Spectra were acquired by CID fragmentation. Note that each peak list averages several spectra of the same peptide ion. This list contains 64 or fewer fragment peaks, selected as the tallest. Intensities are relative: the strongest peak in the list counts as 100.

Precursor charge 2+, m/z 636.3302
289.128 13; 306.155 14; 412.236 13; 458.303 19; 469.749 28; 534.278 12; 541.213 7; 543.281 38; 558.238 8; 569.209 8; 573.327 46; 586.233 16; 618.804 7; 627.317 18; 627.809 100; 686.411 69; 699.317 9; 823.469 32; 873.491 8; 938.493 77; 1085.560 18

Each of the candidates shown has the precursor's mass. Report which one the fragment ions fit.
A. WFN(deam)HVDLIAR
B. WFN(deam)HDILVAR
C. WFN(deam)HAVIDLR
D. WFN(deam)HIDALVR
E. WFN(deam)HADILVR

Chosen: D (WFN(deam)HIDALVR).

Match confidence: 0.99
What each peak is:
| m/z | ion |
|---|---|
| 306.155 | a2 |
| 412.236 | y7 2+ |
| 458.303 | y4 |
| 469.749 | y8 2+ |
| 534.278 | y9-H2O 2+ |
| 543.281 | y9 2+ |
| 558.238 | a4 |
| 569.209 | b4-NH3 |
| 573.327 | y5 |
| 586.233 | b4 |
| 627.317 | precursor-H2O 2+ |
| 627.809 | precursor-NH3 2+ |
| 686.411 | y6 |
| 699.317 | b5 |
| 823.469 | y7 |
| 938.493 | y8 |
| 1085.560 | y9 |